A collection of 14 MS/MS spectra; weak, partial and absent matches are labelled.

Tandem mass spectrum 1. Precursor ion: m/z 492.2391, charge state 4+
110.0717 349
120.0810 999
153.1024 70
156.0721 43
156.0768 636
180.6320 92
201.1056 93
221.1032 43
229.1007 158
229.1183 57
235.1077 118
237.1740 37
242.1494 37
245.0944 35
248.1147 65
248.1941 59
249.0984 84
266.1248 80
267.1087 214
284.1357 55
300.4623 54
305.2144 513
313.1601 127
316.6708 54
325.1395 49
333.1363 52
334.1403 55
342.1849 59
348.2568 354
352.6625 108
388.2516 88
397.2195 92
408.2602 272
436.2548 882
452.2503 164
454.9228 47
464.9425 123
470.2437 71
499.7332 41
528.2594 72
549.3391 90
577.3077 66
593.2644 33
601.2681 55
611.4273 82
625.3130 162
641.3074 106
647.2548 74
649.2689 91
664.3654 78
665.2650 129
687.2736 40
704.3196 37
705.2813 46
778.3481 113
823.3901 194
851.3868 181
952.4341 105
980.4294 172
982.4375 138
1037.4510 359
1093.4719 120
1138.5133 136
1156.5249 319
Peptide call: (tmtpro)-FAC(cam)PMC(cam)NRRFM(ox)R, probability 0.50; alternatively (tmtpro)-FAC(cam)PM(ox)C(cam)NRRFMR, probability 0.10
Localization is not certain.
Fragment matches, assuming the first:
m/z 625.3130: y4
m/z 313.1601: y4 2+
m/z 528.2594: y7 2+
m/z 120.0810: imm F
m/z 305.2144: cleaved tag

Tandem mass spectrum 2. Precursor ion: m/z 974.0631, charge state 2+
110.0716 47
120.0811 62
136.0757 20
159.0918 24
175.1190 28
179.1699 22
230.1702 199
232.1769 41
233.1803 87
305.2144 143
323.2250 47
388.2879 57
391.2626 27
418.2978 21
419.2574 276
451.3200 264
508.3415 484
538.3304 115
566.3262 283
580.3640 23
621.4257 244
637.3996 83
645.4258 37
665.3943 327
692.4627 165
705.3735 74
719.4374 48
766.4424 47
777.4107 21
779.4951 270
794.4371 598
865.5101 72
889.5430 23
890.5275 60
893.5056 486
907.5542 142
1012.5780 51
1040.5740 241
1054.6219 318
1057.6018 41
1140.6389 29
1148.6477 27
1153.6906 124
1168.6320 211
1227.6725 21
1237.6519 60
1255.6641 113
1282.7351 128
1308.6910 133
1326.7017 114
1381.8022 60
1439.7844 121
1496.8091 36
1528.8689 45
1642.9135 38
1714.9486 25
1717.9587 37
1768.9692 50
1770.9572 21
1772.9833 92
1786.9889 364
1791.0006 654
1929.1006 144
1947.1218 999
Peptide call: (tmtpro)-NFVEVFQSALGK(tmtpro), probability 0.99
Fragment matches:
m/z 451.3200: y1
m/z 508.3415: y2
m/z 621.4257: y3
m/z 692.4627: y4
m/z 779.4951: y5
m/z 907.5542: y6
m/z 1054.6219: y7
m/z 1153.6906: y8
m/z 1282.7351: y9
m/z 1381.8022: y10
m/z 1528.8689: y11
m/z 419.2574: b1
m/z 566.3262: b2
m/z 665.3943: b3
m/z 794.4371: b4
m/z 893.5056: b5
m/z 1040.5740: b6
m/z 1168.6320: b7
m/z 1255.6641: b8
m/z 1326.7017: b9
m/z 1439.7844: b10
m/z 1496.8091: b11
m/z 889.5430: y6-H2O
m/z 890.5275: y6-NH3
m/z 777.4107: b4-NH3
m/z 1237.6519: b8-H2O
m/z 1308.6910: b9-H2O
m/z 391.2626: a1
m/z 538.3304: a2
m/z 637.3996: a3
m/z 766.4424: a4
m/z 865.5101: a5
m/z 1012.5780: a6
m/z 1140.6389: a7
m/z 1227.6725: a8
m/z 1947.1218: prec
m/z 120.0811: imm F
m/z 305.2144: cleaved tag

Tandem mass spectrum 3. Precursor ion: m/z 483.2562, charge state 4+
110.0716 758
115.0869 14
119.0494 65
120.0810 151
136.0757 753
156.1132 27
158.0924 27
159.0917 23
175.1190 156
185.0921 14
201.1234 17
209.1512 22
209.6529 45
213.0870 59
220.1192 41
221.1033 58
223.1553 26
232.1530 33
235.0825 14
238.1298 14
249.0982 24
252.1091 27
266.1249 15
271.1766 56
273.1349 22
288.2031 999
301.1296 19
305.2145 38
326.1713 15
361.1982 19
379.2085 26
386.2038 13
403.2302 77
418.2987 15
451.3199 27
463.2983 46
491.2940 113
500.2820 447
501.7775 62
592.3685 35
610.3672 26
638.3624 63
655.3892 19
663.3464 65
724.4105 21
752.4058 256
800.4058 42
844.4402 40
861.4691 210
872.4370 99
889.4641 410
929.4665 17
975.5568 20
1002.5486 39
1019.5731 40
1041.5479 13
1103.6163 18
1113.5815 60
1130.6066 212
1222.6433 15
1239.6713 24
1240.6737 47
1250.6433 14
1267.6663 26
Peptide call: (tmtpro)-WFNHIQHYPDIR, probability 0.99
Fragment matches:
m/z 175.1190: y1
m/z 288.2031: y2
m/z 403.2302: y3
m/z 500.2820: y4
m/z 663.3464: y5
m/z 800.4058: y6
m/z 1041.5479: y8
m/z 491.2940: b1
m/z 638.3624: b2
m/z 752.4058: b3
m/z 889.4641: b4
m/z 1002.5486: b5
m/z 501.7775: b5 2+
m/z 1130.6066: b6
m/z 1267.6663: b7
m/z 158.0924: y1-NH3
m/z 271.1766: y2-NH3
m/z 386.2038: y3-NH3
m/z 872.4370: b4-NH3
m/z 1113.5815: b6-NH3
m/z 1250.6433: b7-NH3
m/z 463.2983: a1
m/z 610.3672: a2
m/z 724.4105: a3
m/z 861.4691: a4
m/z 1239.6713: a7
m/z 185.0921: internal PD-CO
m/z 213.0870: internal PD
m/z 238.1298: internal QH-CO
m/z 252.1091: internal NH
m/z 266.1249: internal QH
m/z 273.1349: internal HY-CO
m/z 301.1296: internal HY
m/z 326.1713: internal PDI
m/z 379.2085: internal HIQ
m/z 110.0716: imm H
m/z 120.0810: imm F
m/z 136.0757: imm Y
m/z 159.0917: imm W
m/z 305.2145: cleaved tag

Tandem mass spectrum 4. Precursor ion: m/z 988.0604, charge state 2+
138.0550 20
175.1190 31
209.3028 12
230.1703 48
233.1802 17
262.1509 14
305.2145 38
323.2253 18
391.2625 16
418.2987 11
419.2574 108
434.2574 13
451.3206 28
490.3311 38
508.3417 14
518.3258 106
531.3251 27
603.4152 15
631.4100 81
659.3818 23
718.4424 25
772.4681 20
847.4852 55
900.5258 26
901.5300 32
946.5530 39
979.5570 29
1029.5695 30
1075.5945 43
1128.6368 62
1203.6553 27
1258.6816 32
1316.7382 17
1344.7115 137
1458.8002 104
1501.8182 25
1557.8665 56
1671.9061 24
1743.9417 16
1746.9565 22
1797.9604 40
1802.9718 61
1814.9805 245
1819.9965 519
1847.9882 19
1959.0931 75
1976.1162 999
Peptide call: (tmtpro)-NVISEVEQLQGLVSR, probability 0.99
Fragment matches:
m/z 175.1190: y1
m/z 262.1509: y2
m/z 531.3251: y5
m/z 659.3818: y6
m/z 772.4681: y7
m/z 900.5258: y8
m/z 1029.5695: y9
m/z 1128.6368: y10
m/z 1344.7115: y12
m/z 419.2574: b1
m/z 518.3258: b2
m/z 631.4100: b3
m/z 718.4424: b4
m/z 847.4852: b5
m/z 946.5530: b6
m/z 1075.5945: b7
m/z 1203.6553: b8
m/z 1316.7382: b9
m/z 1501.8182: b11
m/z 391.2625: a1
m/z 490.3311: a2
m/z 603.4152: a3
m/z 305.2145: cleaved tag

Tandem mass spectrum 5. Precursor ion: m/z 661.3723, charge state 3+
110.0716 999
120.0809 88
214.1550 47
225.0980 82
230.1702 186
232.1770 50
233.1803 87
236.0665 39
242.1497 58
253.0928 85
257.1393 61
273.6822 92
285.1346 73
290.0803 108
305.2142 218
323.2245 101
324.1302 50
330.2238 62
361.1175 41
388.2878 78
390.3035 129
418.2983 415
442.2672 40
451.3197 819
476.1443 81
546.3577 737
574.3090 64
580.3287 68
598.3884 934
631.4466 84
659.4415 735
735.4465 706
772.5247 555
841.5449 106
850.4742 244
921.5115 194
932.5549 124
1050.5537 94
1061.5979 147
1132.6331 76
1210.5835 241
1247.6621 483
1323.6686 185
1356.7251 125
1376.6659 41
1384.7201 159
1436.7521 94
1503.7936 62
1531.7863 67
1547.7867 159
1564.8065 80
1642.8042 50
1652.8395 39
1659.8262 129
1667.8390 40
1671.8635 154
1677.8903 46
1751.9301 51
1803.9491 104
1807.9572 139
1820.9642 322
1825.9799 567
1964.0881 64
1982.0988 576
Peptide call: (tmtpro)-IQILC(cam)EADHFK(tmtpro), probability 0.99
Fragment matches:
m/z 451.3197: y1
m/z 598.3884: y2
m/z 735.4465: y3
m/z 850.4742: y4
m/z 921.5115: y5
m/z 1050.5537: y6
m/z 1210.5835: y7
m/z 1323.6686: y8
m/z 1436.7521: y9
m/z 1564.8065: y10
m/z 418.2983: b1
m/z 546.3577: b2
m/z 659.4415: b3
m/z 772.5247: b4
m/z 932.5549: b5
m/z 1061.5979: b6
m/z 1132.6331: b7
m/z 1247.6621: b8
m/z 1384.7201: b9
m/z 1531.7863: b10
m/z 1547.7867: y10-NH3
m/z 390.3035: a1
m/z 631.4466: a3
m/z 1356.7251: a9
m/z 1503.7936: a10
m/z 1982.0988: prec
m/z 214.1550: internal QI-CO
m/z 225.0980: internal DH-CO
m/z 242.1497: internal QI
m/z 253.0928: internal DH
m/z 257.1393: internal HF-CO
m/z 285.1346: internal HF
m/z 290.0803: internal C(cam)E
m/z 324.1302: internal ADH
m/z 361.1175: internal C(cam)EA
m/z 476.1443: internal C(cam)EAD
m/z 110.0716: imm H
m/z 120.0809: imm F
m/z 305.2142: cleaved tag

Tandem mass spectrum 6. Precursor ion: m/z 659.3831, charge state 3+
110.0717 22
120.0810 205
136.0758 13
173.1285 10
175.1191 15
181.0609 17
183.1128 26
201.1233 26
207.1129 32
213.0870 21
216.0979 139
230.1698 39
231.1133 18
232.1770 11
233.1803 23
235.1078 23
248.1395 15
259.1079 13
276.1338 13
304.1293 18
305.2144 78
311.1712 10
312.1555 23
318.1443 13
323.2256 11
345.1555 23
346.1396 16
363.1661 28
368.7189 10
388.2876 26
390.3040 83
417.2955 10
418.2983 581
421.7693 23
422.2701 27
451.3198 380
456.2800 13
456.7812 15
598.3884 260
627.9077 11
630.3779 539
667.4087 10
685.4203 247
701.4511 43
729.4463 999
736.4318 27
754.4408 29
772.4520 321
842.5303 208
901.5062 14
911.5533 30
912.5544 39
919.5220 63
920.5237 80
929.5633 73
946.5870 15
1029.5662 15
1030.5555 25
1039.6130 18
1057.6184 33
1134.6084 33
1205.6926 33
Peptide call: (tmtpro)-IPDVISQFSSFK(tmtpro), probability 0.99
Fragment matches:
m/z 451.3198: y1
m/z 598.3884: y2
m/z 685.4203: y3
m/z 772.4520: y4
m/z 919.5220: y5
m/z 1134.6084: y7
m/z 418.2983: b1
m/z 630.3779: b3
m/z 729.4463: b4
m/z 842.5303: b5
m/z 929.5633: b6
m/z 1057.6184: b7
m/z 667.4087: y3-H2O
m/z 754.4408: y4-H2O
m/z 901.5062: y5-H2O
m/z 1029.5662: y6-H2O
m/z 1030.5555: y6-NH3
m/z 911.5533: b6-H2O
m/z 1039.6130: b7-H2O
m/z 390.3040: a1
m/z 701.4511: a4
m/z 173.1285: internal IS-CO
m/z 183.1128: internal IS-H2O
m/z 201.1233: internal IS
m/z 207.1129: internal FS-CO
m/z 213.0870: internal PD
m/z 216.0979: internal SQ
m/z 235.1078: internal FS
m/z 248.1395: internal QF-CO
m/z 276.1338: internal QF
m/z 312.1555: internal PDV
m/z 345.1555: internal SQF-H2O
m/z 363.1661: internal SQF
m/z 120.0810: imm F
m/z 305.2144: cleaved tag

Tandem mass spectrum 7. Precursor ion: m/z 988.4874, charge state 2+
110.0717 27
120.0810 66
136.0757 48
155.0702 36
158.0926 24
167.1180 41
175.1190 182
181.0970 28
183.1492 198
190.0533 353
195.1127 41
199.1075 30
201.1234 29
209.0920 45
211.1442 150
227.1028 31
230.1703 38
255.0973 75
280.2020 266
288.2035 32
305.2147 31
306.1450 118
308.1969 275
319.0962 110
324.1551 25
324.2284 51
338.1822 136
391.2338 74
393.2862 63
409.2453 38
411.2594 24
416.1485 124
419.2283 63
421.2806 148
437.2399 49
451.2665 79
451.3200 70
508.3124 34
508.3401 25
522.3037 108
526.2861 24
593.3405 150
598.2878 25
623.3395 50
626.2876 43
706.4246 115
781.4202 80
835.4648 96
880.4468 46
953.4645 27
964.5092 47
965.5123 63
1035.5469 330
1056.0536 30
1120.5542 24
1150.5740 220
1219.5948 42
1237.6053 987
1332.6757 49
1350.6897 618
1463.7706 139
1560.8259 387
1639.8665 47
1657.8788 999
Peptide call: (ac)-M(ox)EPPLLSDAEEIAALYR, probability 0.99
Fragment matches:
m/z 175.1190: y1
m/z 338.1822: y2
m/z 451.2665: y3
m/z 522.3037: y4
m/z 593.3405: y5
m/z 706.4246: y6
m/z 835.4648: y7
m/z 964.5092: y8
m/z 1035.5469: y9
m/z 1150.5740: y10
m/z 1237.6053: y11
m/z 1350.6897: y12
m/z 1463.7706: y13
m/z 1560.8259: y14
m/z 1657.8788: y15
m/z 190.0533: b1
m/z 319.0962: b2
m/z 416.1485: b3
m/z 626.2876: b5
m/z 158.0926: y1-NH3
m/z 1219.5948: y11-H2O
m/z 1332.6757: y12-H2O
m/z 1639.8665: y15-H2O
m/z 255.0973: b2-CH4SO
m/z 598.2878: a5
m/z 167.1180: internal PP-CO
m/z 183.1492: internal PL-CO
m/z 195.1127: internal PP
m/z 199.1075: internal EP-CO
m/z 201.1234: internal LS
m/z 209.0920: internal EP-H2O
m/z 211.1442: internal PL
m/z 227.1028: internal EP
m/z 306.1450: internal EPP-H2O
m/z 308.1969: internal PPL
m/z 324.1551: internal EPP
m/z 324.2284: internal PLL
m/z 411.2594: internal PLLS
m/z 419.2283: internal AALY
m/z 421.2806: internal PPLL
m/z 437.2399: internal EPPL
m/z 508.3124: internal PPLLS
m/z 526.2861: internal PLLSD
m/z 623.3395: internal PPLLSD
m/z 136.0757: imm Y

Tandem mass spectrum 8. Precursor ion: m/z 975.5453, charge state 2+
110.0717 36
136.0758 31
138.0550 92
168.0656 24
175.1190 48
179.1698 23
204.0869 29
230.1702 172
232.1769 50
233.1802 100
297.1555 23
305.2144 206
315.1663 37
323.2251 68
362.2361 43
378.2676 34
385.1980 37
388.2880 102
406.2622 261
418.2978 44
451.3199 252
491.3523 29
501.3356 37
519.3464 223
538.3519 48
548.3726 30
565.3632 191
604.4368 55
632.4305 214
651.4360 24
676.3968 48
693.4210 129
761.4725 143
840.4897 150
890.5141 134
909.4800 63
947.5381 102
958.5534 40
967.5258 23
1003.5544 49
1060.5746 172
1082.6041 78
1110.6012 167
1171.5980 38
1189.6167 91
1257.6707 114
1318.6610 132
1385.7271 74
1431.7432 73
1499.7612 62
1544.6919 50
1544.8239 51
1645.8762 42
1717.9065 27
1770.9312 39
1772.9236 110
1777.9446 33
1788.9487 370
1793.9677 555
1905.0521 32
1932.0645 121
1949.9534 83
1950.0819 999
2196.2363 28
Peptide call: (tmtpro)-TLIEEGYFQNK(tmtpro), probability 0.99
Fragment matches:
m/z 451.3199: y1
m/z 565.3632: y2
m/z 693.4210: y3
m/z 840.4897: y4
m/z 1003.5544: y5
m/z 1060.5746: y6
m/z 1189.6167: y7
m/z 1318.6610: y8
m/z 1431.7432: y9
m/z 1544.8239: y10
m/z 406.2622: b1
m/z 519.3464: b2
m/z 632.4305: b3
m/z 761.4725: b4
m/z 890.5141: b5
m/z 947.5381: b6
m/z 1110.6012: b7
m/z 1257.6707: b8
m/z 1385.7271: b9
m/z 1499.7612: b10
m/z 676.3968: y3-NH3
m/z 1171.5980: y7-H2O
m/z 501.3356: b2-H2O
m/z 378.2676: a1
m/z 491.3523: a2
m/z 604.4368: a3
m/z 1082.6041: a7
m/z 1950.0819: prec
m/z 136.0758: imm Y
m/z 305.2144: cleaved tag

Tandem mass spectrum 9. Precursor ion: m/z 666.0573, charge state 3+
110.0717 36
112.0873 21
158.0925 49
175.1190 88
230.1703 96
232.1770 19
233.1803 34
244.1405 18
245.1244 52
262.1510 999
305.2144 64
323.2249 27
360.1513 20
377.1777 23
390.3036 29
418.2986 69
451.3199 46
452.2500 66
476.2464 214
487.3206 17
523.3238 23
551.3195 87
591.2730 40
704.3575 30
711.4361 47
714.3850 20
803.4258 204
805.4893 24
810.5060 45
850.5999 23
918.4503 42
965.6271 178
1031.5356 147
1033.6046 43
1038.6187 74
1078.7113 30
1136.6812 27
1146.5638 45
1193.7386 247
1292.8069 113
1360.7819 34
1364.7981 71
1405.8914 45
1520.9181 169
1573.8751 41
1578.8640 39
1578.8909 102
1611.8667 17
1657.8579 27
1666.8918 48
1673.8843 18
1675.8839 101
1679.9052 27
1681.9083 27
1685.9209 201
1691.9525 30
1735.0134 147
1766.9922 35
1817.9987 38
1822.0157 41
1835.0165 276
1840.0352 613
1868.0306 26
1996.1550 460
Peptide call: (tmtpro)-LK(tmtpro)DIDVIDVDSR, probability 0.99
Fragment matches:
m/z 175.1190: y1
m/z 262.1510: y2
m/z 377.1777: y3
m/z 476.2464: y4
m/z 591.2730: y5
m/z 704.3575: y6
m/z 803.4258: y7
m/z 918.4503: y8
m/z 1031.5356: y9
m/z 1146.5638: y10
m/z 1578.8640: y11
m/z 418.2986: b1
m/z 850.5999: b2
m/z 965.6271: b3
m/z 1078.7113: b4
m/z 1193.7386: b5
m/z 1292.8069: b6
m/z 1405.8914: b7
m/z 1520.9181: b8
m/z 1735.0134: b10
m/z 158.0925: y1-NH3
m/z 244.1405: y2-H2O
m/z 245.1244: y2-NH3
m/z 360.1513: y3-NH3
m/z 390.3036: a1
m/z 1996.1550: prec
m/z 112.0873: imm R-NH3
m/z 305.2144: cleaved tag

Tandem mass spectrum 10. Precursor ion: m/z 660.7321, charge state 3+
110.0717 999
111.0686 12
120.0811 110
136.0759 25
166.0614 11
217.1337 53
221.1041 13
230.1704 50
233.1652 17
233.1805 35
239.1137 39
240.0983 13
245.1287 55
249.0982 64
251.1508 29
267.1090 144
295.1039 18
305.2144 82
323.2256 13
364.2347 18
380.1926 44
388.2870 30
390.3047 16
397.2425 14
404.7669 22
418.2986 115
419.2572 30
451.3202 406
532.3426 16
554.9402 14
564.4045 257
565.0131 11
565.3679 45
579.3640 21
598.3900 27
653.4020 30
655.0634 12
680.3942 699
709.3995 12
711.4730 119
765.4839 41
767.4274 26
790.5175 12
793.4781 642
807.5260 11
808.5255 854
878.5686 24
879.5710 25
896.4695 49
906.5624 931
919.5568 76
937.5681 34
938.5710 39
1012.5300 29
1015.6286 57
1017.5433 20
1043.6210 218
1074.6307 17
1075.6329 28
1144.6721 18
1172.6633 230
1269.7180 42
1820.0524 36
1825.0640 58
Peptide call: (tmtpro)-LFDILHEPFLK(tmtpro), probability 0.99
Fragment matches:
m/z 451.3202: y1
m/z 564.4045: y2
m/z 711.4730: y3
m/z 808.5255: y4
m/z 404.7669: y4 2+
m/z 937.5681: y5
m/z 1074.6307: y6
m/z 418.2986: b1
m/z 565.3679: b2
m/z 680.3942: b3
m/z 793.4781: b4
m/z 906.5624: b5
m/z 1043.6210: b6
m/z 1172.6633: b7
m/z 1269.7180: b8
m/z 790.5175: y4-H2O
m/z 919.5568: y5-H2O
m/z 390.3047: a1
m/z 765.4839: a4
m/z 878.5686: a5
m/z 1015.6286: a6
m/z 1144.6721: a7
m/z 655.0634: prec-NH3 3+
m/z 217.1337: internal PF-CO
m/z 239.1137: internal HE-CO
m/z 245.1287: internal PF
m/z 249.0982: internal HE-H2O
m/z 251.1508: internal LH
m/z 267.1090: internal HE
m/z 364.2347: internal ILH
m/z 380.1926: internal LHE
m/z 110.0717: imm H
m/z 120.0811: imm F
m/z 305.2144: cleaved tag
m/z 879.5710: a5 isotope
m/z 938.5710: y5 isotope

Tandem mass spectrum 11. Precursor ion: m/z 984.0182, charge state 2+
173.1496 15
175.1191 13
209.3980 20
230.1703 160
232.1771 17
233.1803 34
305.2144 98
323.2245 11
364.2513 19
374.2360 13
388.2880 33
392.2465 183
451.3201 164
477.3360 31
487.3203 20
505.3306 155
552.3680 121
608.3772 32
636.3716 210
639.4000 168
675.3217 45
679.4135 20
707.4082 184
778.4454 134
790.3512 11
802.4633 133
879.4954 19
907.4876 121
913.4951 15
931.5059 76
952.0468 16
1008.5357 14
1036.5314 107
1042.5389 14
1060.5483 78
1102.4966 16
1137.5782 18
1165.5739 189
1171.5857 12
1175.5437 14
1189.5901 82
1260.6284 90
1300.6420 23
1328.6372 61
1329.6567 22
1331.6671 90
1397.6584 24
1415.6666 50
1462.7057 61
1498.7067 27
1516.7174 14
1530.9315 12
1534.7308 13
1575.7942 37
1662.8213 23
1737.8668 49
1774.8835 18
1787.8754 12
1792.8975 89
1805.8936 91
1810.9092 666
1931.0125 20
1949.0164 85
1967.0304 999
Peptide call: (tmtpro)-SLMAAEEEYSTK(tmtpro), probability 0.99
Fragment matches:
m/z 451.3201: y1
m/z 552.3680: y2
m/z 639.4000: y3
m/z 802.4633: y4
m/z 931.5059: y5
m/z 1060.5483: y6
m/z 1189.5901: y7
m/z 1260.6284: y8
m/z 1331.6671: y9
m/z 1462.7057: y10
m/z 1575.7942: y11
m/z 392.2465: b1
m/z 505.3306: b2
m/z 636.3716: b3
m/z 707.4082: b4
m/z 778.4454: b5
m/z 907.4876: b6
m/z 1036.5314: b7
m/z 1165.5739: b8
m/z 1328.6372: b9
m/z 1415.6666: b10
m/z 1516.7174: b11
m/z 913.4951: y5-H2O
m/z 1042.5389: y6-H2O
m/z 1171.5857: y7-H2O
m/z 487.3203: b2-H2O
m/z 1397.6584: b10-H2O
m/z 1498.7067: b11-H2O
m/z 364.2513: a1
m/z 477.3360: a2
m/z 608.3772: a3
m/z 679.4135: a4
m/z 879.4954: a6
m/z 1008.5357: a7
m/z 1137.5782: a8
m/z 1300.6420: a9
m/z 1967.0304: prec
m/z 305.2144: cleaved tag

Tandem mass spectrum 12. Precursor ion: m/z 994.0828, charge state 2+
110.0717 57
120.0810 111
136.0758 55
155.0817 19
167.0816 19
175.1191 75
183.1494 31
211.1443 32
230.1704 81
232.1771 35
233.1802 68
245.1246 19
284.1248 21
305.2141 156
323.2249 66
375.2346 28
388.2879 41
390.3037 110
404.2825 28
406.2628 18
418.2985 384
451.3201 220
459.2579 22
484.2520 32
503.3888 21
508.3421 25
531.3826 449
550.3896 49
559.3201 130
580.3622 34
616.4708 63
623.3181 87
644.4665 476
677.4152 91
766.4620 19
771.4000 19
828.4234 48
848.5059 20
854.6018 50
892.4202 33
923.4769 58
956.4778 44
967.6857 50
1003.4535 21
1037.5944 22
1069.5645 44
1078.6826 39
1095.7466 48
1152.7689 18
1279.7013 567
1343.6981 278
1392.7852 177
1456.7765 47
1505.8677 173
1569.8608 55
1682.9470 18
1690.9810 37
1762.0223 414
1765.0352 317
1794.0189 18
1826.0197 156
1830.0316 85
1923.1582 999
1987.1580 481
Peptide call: (tmtpro)-LLLPLLQGPDM(ox)TLSR, probability 0.99
Fragment matches:
m/z 175.1191: y1
m/z 375.2346: y3
m/z 623.3181: y5
m/z 892.4202: y8
m/z 1343.6981: y12
m/z 1456.7765: y13
m/z 1569.8608: y14
m/z 418.2985: b1
m/z 531.3826: b2
m/z 644.4665: b3
m/z 854.6018: b5
m/z 967.6857: b6
m/z 1095.7466: b7
m/z 1152.7689: b8
m/z 245.1246: y2-NH3
m/z 459.2579: y4-NH3
m/z 559.3201: y5-CH4SO
m/z 771.4000: y7-CH4SO
m/z 828.4234: y8-CH4SO
m/z 956.4778: y9-CH4SO
m/z 1003.4535: y9-NH3
m/z 1069.5645: y10-CH4SO
m/z 1279.7013: y12-CH4SO
m/z 1392.7852: y13-CH4SO
m/z 1505.8677: y14-CH4SO
m/z 390.3037: a1
m/z 503.3888: a2
m/z 616.4708: a3
m/z 1987.1580: prec
m/z 305.2141: cleaved tag

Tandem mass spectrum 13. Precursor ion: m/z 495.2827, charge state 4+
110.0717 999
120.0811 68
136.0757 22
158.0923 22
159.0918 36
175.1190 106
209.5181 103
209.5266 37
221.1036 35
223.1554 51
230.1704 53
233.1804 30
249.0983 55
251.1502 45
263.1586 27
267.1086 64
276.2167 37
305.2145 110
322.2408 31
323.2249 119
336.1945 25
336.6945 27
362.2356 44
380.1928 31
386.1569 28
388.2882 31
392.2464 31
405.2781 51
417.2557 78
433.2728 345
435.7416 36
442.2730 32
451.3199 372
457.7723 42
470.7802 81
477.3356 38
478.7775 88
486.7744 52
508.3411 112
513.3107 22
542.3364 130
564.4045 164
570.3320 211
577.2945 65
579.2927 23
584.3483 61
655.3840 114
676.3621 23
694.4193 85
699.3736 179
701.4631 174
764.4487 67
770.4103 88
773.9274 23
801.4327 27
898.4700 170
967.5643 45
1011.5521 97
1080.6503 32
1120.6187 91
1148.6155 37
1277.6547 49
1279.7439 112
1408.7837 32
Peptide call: (tmtpro)-QHEAQLHEHIK(tmtpro), probability 0.99
Fragment matches:
m/z 451.3199: y1
m/z 564.4045: y2
m/z 701.4631: y3
m/z 967.5643: y5
m/z 1080.6503: y6
m/z 1279.7439: y8
m/z 1408.7837: y9
m/z 433.2728: b1
m/z 570.3320: b2
m/z 699.3736: b3
m/z 770.4103: b4
m/z 898.4700: b5
m/z 1011.5521: b6
m/z 1148.6155: b7
m/z 1277.6547: b8
m/z 405.2781: a1
m/z 542.3364: a2
m/z 1120.6187: a7
m/z 223.1554: internal LH-CO
m/z 249.0983: internal HE-H2O
m/z 251.1502: internal LH
m/z 267.1086: internal HE
m/z 380.1928: internal LHE
m/z 110.0717: imm H
m/z 305.2145: cleaved tag

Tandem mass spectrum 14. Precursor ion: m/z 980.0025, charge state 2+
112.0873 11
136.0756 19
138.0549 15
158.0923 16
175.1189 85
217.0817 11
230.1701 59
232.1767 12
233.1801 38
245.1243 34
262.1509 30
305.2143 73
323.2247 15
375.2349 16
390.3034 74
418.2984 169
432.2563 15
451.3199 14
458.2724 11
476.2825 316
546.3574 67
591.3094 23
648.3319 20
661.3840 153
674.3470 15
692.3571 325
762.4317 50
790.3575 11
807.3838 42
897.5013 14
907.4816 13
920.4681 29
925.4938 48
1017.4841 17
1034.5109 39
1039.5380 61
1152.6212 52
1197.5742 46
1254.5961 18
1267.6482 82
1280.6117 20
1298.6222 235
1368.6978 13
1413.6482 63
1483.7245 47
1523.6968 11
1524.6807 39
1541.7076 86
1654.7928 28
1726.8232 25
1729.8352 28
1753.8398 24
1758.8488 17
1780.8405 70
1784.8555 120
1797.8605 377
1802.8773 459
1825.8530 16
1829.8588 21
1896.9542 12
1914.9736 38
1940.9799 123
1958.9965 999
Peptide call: (tmtpro)-LQDTYNLDTDTISR, probability 0.99
Fragment matches:
m/z 175.1189: y1
m/z 262.1509: y2
m/z 375.2349: y3
m/z 476.2825: y4
m/z 591.3094: y5
m/z 692.3571: y6
m/z 807.3838: y7
m/z 920.4681: y8
m/z 1034.5109: y9
m/z 1197.5742: y10
m/z 1298.6222: y11
m/z 1413.6482: y12
m/z 1541.7076: y13
m/z 418.2984: b1
m/z 546.3574: b2
m/z 661.3840: b3
m/z 762.4317: b4
m/z 925.4938: b5
m/z 1039.5380: b6
m/z 1152.6212: b7
m/z 1267.6482: b8
m/z 1368.6978: b9
m/z 1483.7245: b10
m/z 158.0923: y1-NH3
m/z 245.1243: y2-NH3
m/z 458.2724: y4-H2O
m/z 674.3470: y6-H2O
m/z 790.3575: y7-NH3
m/z 1017.4841: y9-NH3
m/z 1280.6117: y11-H2O
m/z 1523.6968: y13-H2O
m/z 1524.6807: y13-NH3
m/z 907.4816: b5-H2O
m/z 390.3034: a1
m/z 897.5013: a5
m/z 1958.9965: prec
m/z 217.0817: internal DT
m/z 112.0873: imm R-NH3
m/z 136.0756: imm Y
m/z 305.2143: cleaved tag

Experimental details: Species sampled: Python bivittatus. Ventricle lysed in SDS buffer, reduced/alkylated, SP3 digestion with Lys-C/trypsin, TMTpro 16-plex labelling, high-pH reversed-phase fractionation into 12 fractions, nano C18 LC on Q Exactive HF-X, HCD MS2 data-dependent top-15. The protease here was trypsin. The instrument in this experiment was Q Exactive HF-X. Where isotope peaks gave a fragment's charge, it was converted to its singly charged m/z.